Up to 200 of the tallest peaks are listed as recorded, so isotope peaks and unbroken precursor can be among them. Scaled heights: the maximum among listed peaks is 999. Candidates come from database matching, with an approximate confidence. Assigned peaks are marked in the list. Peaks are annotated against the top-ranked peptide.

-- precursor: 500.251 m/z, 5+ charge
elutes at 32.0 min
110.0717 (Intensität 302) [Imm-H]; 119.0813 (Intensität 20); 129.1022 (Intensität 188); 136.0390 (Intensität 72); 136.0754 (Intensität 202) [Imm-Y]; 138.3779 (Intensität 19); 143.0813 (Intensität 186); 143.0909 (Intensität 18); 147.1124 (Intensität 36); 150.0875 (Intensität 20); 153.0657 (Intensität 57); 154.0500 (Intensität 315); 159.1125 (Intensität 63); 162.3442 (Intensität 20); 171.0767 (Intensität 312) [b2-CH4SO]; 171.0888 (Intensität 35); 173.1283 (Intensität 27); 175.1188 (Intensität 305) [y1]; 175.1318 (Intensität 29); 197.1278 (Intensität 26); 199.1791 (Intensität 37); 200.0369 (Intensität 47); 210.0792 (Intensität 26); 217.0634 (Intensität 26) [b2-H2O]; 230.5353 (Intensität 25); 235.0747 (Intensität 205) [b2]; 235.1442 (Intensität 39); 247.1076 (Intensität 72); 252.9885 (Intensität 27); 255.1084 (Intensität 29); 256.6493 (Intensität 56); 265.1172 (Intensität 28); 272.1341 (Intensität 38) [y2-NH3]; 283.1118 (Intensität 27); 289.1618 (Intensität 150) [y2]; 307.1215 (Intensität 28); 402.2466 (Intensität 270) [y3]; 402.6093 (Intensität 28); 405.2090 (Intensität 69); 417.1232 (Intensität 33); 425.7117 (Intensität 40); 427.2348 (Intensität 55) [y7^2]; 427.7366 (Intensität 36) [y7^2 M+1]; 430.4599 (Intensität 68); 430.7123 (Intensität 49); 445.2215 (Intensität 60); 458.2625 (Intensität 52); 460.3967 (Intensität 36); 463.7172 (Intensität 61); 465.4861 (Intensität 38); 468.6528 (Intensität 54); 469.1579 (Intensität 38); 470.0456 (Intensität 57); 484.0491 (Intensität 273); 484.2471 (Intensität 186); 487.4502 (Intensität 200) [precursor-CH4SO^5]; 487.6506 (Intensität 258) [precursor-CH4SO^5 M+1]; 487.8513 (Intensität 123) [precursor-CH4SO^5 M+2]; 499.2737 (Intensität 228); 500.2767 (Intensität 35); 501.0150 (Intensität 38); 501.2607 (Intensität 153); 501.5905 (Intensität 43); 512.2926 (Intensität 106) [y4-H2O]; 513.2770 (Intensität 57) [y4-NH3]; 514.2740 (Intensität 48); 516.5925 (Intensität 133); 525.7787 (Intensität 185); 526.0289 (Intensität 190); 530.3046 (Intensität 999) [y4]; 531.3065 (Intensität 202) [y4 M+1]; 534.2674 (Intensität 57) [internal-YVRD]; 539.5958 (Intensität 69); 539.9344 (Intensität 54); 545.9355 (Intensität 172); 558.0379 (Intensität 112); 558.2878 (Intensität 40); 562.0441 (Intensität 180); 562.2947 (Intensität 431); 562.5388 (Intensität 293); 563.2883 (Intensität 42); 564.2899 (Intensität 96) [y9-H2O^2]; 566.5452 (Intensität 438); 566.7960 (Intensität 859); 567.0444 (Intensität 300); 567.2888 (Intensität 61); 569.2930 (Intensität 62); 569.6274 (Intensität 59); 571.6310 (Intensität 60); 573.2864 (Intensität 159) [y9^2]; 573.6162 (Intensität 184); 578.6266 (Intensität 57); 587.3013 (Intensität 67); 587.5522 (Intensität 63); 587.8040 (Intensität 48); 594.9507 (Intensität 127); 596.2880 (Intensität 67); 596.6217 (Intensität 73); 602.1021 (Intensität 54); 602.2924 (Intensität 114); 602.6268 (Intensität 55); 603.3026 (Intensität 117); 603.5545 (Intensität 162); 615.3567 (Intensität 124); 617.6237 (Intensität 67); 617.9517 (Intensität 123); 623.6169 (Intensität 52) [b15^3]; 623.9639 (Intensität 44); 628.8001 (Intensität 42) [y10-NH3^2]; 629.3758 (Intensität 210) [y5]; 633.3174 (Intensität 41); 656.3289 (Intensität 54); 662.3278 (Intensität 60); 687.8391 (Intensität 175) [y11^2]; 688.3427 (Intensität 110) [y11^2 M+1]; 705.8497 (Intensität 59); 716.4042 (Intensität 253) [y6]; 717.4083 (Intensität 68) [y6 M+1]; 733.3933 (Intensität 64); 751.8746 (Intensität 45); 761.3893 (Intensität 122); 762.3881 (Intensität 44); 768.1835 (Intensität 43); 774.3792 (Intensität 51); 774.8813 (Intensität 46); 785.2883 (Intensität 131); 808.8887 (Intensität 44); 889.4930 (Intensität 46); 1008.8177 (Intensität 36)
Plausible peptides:
1) SM[Oxidation]YVRDQVKTQYEHSVQINR (99%)
Share of listed intensity explained: 35% | Bonds covered: 10 of 19 | Source protein: SEC14-like protein 3 (SEC14L3, Q9UDX4) | Neutral mass: 2496.219 Da | Order not shown by the fragments: S1-M2, Y3-K9, T10-Q11, Y12-E13

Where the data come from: Taxonomy: Homo sapiens. Digestion was done with trypsin. The experiment used HCD for fragmentation.